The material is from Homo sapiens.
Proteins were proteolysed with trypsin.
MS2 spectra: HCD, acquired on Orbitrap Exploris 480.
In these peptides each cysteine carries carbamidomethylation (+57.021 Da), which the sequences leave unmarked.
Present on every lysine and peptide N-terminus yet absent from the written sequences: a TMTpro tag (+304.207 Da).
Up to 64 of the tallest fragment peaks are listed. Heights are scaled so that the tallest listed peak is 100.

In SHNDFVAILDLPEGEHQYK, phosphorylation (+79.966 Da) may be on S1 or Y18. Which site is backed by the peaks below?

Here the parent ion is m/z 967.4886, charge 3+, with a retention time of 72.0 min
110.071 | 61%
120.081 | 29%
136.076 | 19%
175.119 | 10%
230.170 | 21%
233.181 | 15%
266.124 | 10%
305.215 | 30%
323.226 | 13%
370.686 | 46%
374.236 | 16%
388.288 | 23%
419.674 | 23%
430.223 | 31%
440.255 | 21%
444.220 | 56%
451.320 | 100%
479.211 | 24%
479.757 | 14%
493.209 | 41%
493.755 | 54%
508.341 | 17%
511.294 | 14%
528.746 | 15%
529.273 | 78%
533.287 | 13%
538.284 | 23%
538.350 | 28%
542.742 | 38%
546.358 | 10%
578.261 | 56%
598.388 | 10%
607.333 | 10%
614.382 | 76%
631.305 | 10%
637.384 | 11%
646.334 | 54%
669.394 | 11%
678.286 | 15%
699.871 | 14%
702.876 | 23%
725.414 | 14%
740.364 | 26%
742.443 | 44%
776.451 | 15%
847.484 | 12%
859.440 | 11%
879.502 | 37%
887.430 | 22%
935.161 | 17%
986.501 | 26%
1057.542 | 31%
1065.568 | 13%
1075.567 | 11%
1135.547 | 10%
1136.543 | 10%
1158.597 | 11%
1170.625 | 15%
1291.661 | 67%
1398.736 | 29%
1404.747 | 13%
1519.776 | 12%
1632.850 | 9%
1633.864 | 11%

So it is S1: S(ph)HNDFVAILDLPEGEHQYK. Agreement with b7^2 at 578.261, y2 at 614.382 and y8 at 1291.661 is found for S1 but not for Y18.

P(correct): 99%
What each peak is:
y1 451.320
y2 614.382
y3 742.443
y4 879.502
y4^2 440.255
y6 1065.568
y6^2 533.287
y8 1291.661
y8^2 646.334
y9 1404.747
y9^2 702.876
y10 1519.776
y11 1632.850
b4^2 419.674
b5^2 493.209
b6^2 542.742
b7^2 578.261
y3-NH3 725.414
b2-H3PO4 511.294
b4-H3PO4 740.364
b4-H3PO4^2 370.686
b5-H3PO4 887.430
b6-H3PO4 986.501
b6-H3PO4^2 493.755
b7-H3PO4 1057.542
b7-H3PO4^2 529.273
b8-H3PO4 1170.625
b10-H3PO4 1398.736
b10-H3PO4^2 699.871
a1 444.220
int(HQ) 266.124
int(PEGEHQ) 678.286
H immonium 110.071
F immonium 120.081
Y immonium 136.076
cleaved tag 305.215
y11+i 1633.864